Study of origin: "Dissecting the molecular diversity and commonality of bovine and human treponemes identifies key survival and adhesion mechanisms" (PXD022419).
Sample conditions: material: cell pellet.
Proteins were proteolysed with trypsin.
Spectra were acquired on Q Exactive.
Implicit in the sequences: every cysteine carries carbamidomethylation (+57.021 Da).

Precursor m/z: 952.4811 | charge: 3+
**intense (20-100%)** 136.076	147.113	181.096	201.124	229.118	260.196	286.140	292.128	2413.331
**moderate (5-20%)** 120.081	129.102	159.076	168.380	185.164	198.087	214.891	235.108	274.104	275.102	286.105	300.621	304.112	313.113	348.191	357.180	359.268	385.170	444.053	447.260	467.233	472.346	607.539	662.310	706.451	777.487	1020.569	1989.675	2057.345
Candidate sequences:
  YQSESVIDLGTGDIEDLNEASFLVLK [strong]
Chemical formula: C126H199N29O46
Calculated mass: 2854.4124 Da
Precursor mass error: +3.2 ppm
Intensity explained: 70%
Cleavages seen: 8 of 25
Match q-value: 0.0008
From protein: Tetratricopeptide repeat protein (FUT82_15070, A0A0B7GWD4)
Position in protein: 562-587
Measured neutral mass: 2854.421 Da
Order not shown by the fragments: Y1-Q2, S3-L17, N18-E19, S21-F22
Assignments: y1+ = 147.11; y2+ = 260.20; y3+ = 359.27; y4+ = 472.35; y6+ = 706.45; y7+ = 777.49; y9+ = 1020.57; b2+ = 292.13; y1-H2O+ = 129.10; b2-NH3+ = 275.10; GT internal = 159.08; ID-CO internal = 201.12; ID internal = 229.12; SF internal = 235.11; TGD internal = 274.10; SES-H2O internal = 286.11; DLG internal = 286.14; SES internal = 304.11; SFL internal = 348.19; SFLV internal = 447.26; imm. F = 120.08; imm. Y = 136.08